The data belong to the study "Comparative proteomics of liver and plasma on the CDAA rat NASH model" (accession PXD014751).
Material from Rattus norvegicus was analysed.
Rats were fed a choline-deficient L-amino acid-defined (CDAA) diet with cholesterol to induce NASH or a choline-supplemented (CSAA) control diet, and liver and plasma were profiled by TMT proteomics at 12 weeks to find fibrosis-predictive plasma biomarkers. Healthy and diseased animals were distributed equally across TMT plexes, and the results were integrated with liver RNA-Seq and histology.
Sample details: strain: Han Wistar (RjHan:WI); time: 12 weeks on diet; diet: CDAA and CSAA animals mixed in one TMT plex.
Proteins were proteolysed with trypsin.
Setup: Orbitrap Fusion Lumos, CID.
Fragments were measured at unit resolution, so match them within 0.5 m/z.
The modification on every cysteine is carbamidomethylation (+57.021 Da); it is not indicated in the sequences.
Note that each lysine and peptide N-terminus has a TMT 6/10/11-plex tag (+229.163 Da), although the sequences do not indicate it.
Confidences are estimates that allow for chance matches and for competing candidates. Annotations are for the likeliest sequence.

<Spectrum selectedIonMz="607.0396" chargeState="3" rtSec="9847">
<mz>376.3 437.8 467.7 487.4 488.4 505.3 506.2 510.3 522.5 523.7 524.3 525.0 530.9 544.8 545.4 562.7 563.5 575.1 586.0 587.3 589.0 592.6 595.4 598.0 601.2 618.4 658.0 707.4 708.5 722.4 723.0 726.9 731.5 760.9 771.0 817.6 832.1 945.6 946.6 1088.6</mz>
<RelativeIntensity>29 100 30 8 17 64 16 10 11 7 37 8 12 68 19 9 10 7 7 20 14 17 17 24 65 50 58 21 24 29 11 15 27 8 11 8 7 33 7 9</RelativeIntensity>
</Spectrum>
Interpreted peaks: 376.3 = y1 | 505.3 = y2 | 618.4 = y3 | 731.5 = y4 | 945.6 = y6 | 530.9 = y7^2 | 437.8 = b5^2 | 488.4 = b6^2 | 1088.6 = b7 | 544.8 = b7^2 | 658.0 = b9^2 | 722.4 = b10^2 | 487.4 = y2-H2O | 708.5 = y10-H2O^2 | 506.2 = y2+i | 946.6 = y6+i
Sequence: RYLPDTLLLEK
Estimated confidence: very high, 99%
Monoisotopic mass: 1818.1021 Da | Precursor mass error: -2.8 ppm | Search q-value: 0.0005 | Source protein: Catechol O-methyltransferase (Comt, P22734) | Organism: Rattus norvegicus | Observed mass: 1818.097 Da